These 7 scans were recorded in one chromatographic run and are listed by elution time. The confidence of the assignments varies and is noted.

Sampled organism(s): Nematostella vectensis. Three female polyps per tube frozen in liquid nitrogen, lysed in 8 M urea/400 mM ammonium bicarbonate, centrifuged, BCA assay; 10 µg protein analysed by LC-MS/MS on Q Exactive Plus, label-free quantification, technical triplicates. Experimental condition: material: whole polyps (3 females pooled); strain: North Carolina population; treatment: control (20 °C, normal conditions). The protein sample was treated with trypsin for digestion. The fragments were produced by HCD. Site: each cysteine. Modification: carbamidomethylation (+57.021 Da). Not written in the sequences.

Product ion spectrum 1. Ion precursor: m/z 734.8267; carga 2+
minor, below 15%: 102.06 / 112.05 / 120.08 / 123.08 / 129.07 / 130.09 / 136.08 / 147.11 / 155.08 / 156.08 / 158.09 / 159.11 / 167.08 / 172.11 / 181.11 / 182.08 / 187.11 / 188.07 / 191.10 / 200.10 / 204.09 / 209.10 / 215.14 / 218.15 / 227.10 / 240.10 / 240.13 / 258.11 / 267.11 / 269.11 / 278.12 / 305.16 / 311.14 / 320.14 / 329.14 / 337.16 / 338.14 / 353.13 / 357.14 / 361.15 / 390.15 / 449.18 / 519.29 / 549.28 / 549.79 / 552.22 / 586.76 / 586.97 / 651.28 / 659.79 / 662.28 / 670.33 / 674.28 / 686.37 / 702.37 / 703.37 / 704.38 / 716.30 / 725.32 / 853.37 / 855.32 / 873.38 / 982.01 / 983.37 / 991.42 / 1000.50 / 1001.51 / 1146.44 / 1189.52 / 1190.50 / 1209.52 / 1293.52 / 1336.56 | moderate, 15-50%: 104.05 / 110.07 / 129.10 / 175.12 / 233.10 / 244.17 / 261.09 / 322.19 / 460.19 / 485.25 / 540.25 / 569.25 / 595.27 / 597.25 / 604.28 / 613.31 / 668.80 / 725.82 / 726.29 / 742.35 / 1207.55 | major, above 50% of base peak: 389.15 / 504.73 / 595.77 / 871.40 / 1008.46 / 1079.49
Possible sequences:
1. MEQAHEEQYFR isolated at M+1 - 99%
Marked peaks: Imm-E (102.06) | Imm-M (104.05) | Imm-H (110.07) | Imm-F (120.08) | Imm-Y (136.08) | y1-NH3+ (158.09) | internal QA-CO (172.11) | y1+ (175.12) | internal AH-CO (181.11) | internal QA (200.10) | internal AH (209.10) | a2+ (233.10) | internal EQ-H2O (240.10) | internal EQ (258.11) | b2+ (261.09) | internal HE (267.11) | y2-NH3+ (305.16) | internal EQA-H2O (311.14) | y2+ (322.19) | internal EQA (329.14) | internal QAH (337.16) | a3+ (361.15) | b3+ (389.15) | b4+ (460.19) | y3+ (485.25) | y7++ (504.73) | y8++ (540.25) | a5+ (569.25) | y9-H2O++ (595.27) | y9-NH3++ (595.77) | b5+ (597.25) | y9++ (604.28) | y4+ (613.31) | y10-H2O++ (659.79) | y10++ (668.80) | precursor-H2O++ (725.32) | precursor-NH3++ (725.82) | b6+ (726.29) | y5+ (742.35) | y6-H2O+ (853.37) | b7+ (855.32) | y6+ (871.40) | y7-NH3+ (991.42) | y7+ (1008.46) | y8+ (1079.49) | y9+ (1207.55) | b10+ (1293.52)

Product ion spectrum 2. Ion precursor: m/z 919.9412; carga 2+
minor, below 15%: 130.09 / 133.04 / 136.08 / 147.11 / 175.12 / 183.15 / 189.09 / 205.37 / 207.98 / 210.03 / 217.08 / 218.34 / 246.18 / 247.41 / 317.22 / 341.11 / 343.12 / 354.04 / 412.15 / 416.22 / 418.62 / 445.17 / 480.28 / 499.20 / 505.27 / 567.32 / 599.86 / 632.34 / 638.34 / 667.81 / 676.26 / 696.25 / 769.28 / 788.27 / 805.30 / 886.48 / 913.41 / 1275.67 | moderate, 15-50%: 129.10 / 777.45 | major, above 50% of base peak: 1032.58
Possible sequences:
1. SEGSSNNEPGTPISYAVK isolated at M+2 - 99%
Marked peaks: y1-H2O+ (129.10) | y1-NH3+ (130.09) | Imm-Y (136.08) | y1+ (147.11) | a2+ (189.09) | b2+ (217.08) | y2+ (246.18) | y3+ (317.22) | b4-H2O+ (343.12) | internal SNNE (445.17) | y4+ (480.28) | y5+ (567.32) | y12++ (638.34) | b7+ (676.26) | y7+ (777.45) | b8-NH3+ (788.27) | b8+ (805.30) | y10+ (1032.58) | y12+ (1275.67)

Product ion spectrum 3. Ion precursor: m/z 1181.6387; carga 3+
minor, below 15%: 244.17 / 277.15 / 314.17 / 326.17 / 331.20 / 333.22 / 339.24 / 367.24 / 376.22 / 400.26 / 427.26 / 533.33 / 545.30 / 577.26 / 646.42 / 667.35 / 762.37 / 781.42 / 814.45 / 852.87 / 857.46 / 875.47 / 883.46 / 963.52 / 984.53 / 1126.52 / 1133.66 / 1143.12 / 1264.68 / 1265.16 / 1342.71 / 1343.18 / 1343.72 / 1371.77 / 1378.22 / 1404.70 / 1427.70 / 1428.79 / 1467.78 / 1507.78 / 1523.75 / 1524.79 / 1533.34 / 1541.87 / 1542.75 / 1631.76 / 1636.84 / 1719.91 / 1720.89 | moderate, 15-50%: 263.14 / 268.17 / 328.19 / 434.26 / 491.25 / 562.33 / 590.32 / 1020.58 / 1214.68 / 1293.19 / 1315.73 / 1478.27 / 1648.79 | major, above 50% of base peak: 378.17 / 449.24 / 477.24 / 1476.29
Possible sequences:
1. YVDVIPVAVGNEGSEDELLLLTPNKNDLVTVSK isolated at M+2 - 99%
Marked peaks: b2+ (263.14) | internal PVA (268.17) | internal VDV (314.17) | internal DVI (328.19) | y3+ (333.22) | internal PVAV (367.24) | b3+ (378.17) | internal VDVI (427.26) | y4+ (434.26) | a4+ (449.24) | b4+ (477.24) | y5+ (533.33) | a5+ (562.33) | b5+ (590.32) | y6+ (646.42) | y8+ (875.47) | y21++ (1143.12) | y11+ (1214.68) | y23++ (1264.68) | y24++ (1293.19) | y12+ (1315.73) | y25++ (1342.71) | y26++ (1378.22) | y13+ (1428.79) | y28-NH3++ (1467.78) | y28++ (1476.29) | y14+ (1541.87)

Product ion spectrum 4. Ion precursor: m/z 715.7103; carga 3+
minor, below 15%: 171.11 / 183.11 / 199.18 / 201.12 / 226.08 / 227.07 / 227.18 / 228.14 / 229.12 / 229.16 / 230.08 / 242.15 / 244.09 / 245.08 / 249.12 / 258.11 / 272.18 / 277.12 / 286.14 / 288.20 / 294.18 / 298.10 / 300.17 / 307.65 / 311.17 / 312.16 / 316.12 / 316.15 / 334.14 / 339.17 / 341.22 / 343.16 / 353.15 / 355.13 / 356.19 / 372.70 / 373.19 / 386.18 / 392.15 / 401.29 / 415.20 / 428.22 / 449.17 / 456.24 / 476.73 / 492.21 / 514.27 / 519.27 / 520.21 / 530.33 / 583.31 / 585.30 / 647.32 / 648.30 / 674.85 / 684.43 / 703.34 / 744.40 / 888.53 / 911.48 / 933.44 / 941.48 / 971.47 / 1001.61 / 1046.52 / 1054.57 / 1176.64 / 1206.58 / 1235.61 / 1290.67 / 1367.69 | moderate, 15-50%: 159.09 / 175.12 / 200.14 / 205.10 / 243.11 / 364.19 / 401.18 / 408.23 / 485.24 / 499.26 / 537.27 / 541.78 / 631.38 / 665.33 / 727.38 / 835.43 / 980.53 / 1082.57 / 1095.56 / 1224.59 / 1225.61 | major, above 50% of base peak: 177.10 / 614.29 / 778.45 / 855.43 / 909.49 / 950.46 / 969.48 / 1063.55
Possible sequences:
1. RDNLDLQNIIDGIQENFK - 99%
Marked peaks: internal GI (171.11) | internal II-CO (199.18) | internal NL-CO (200.14) | internal LD-CO (201.12) | internal EN-H2O (226.08) | internal II (227.18) | internal NL (228.14) | internal LD (229.12) | internal DN (230.08) | internal LQ (242.15) | internal QN (243.11) | internal EN (244.09) | internal QE (258.11) | internal IDG (286.14) | y2+ (294.18) | b5++ (307.65) | internal NII (341.22) | internal DNL (343.16) | internal LQN (356.19) | b6++ (364.19) | b3+ (386.18) | y3+ (408.23) | b7++ (428.22) | b8-NH3++ (476.73) | b8++ (485.24) | b4+ (499.26) | y4+ (537.27) | b9++ (541.78) | b5+ (614.29) | y5-H2O+ (647.32) | y5-NH3+ (648.30) | y5+ (665.33) | b6+ (727.38) | y7+ (835.43) | b7+ (855.43) | y8-NH3+ (933.44) | a8+ (941.48) | y8+ (950.46) | b8+ (969.48) | y9-NH3+ (1046.52) | a9+ (1054.57) | y9+ (1063.55) | b9+ (1082.57) | y10+ (1176.64) | y11+ (1290.67) | b12+ (1367.69)

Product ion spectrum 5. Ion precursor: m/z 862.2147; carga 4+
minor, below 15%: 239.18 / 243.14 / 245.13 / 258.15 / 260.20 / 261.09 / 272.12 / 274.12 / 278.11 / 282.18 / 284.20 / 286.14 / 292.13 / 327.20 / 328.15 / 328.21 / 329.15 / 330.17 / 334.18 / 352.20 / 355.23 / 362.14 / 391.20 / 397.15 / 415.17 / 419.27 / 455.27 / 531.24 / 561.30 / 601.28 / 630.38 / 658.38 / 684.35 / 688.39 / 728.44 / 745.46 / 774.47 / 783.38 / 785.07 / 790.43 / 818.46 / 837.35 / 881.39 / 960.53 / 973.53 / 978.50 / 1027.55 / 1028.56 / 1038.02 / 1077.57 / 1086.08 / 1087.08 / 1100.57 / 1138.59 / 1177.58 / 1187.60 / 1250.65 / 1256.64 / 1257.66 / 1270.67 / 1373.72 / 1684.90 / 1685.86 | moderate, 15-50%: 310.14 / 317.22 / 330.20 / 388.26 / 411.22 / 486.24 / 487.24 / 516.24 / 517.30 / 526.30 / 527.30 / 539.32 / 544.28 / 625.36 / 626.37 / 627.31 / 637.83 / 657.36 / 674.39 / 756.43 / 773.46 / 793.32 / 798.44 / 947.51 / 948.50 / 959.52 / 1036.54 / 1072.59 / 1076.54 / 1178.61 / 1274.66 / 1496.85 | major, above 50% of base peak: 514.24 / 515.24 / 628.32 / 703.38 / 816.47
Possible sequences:
1. LGLYNLVGEISDVGTTKPIAEPTEMLWEAGIK isolated at M+1 - 99%
Marked peaks: internal EI (243.14) | internal VGT (258.15) | y2+ (260.20) | internal EM (261.09) | internal DVG (272.12) | internal YN (278.11) | internal PIA (282.18) | b3+ (284.20) | internal VGE (286.14) | internal EPT-H2O (310.14) | y3+ (317.22) | internal NLV (327.20) | internal EPT (328.15) | internal EIS (330.17) | internal GLY (334.18) | y6++ (352.20) | internal TEM (362.14) | y4+ (388.26) | internal LYN (391.20) | internal PIAE (411.22) | y5+ (517.30) | b5-NH3+ (544.28) | b5+ (561.30) | y11++ (637.83) | b6-NH3+ (657.36) | b6+ (674.39) | y6+ (703.38) | a7+ (745.46) | b7-NH3+ (756.43) | b7+ (773.46) | y7-H2O+ (798.44) | y7+ (816.47) | y8+ (947.51) | y17-H2O++ (948.50) | b9+ (959.52) | y19-H2O++ (1027.55) | y19++ (1036.54) | b10+ (1072.59) | y9+ (1076.54) | b21-NH3++ (1077.57) | b21++ (1086.08) | y10+ (1177.58) | y22-NH3++ (1178.61) | b12-H2O+ (1256.64) | b12+ (1274.66) | b13+ (1373.72)

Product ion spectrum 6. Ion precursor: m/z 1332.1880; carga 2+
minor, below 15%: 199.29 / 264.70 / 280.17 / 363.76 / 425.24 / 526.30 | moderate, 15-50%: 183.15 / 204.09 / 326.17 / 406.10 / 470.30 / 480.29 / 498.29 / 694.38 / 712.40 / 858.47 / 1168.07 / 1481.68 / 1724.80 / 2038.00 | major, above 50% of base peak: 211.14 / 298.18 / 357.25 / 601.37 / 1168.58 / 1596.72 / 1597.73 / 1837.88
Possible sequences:
1. LDVPLSSILQDEDMTFEQPFPLK isolated at M+1 - 99%
Marked peaks: internal PL-CO (183.15) | internal PL (211.14) | internal PLS-H2O (280.17) | internal PLS (298.18) | y3+ (357.25) | b4+ (425.24) | internal PLSSI (498.29) | y5+ (601.37) | b7-H2O+ (694.38) | b7+ (712.40) | y7+ (858.47) | y20++ (1168.07) | y20++ 13C (1168.58) | y12+ (1481.68) | y13+ (1596.72) | y13+ 13C (1597.73) | y14+ (1724.80) | y15+ (1837.88) | y17+ (2038.00)

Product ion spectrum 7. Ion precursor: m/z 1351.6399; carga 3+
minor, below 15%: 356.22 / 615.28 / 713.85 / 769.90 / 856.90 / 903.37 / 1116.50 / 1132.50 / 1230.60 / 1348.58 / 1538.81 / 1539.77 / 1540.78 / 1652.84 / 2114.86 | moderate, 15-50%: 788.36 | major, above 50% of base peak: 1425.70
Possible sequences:
1. ILETGDSDSDVTDMLDN(+0.98)YEWVILPVLNVDGYEYTR isolated at M+2 - 70%
2. ILETGDSDSDVTDMLDNYEWVILPVLNVDGYEYTR isolated at M+3 - 15%
A deamidated peptide is hard to tell from a heavier isotope of the unmodified one.
Marked peaks (top candidate): b3+ (356.22) | y13++ (769.90) | y6+ (788.36) | y7+ (903.37) | y9+ (1116.50) | b11+ (1132.50) | b13+ (1348.58) | y12+ (1425.70) | y13+ (1538.81) | b19+ (2114.86)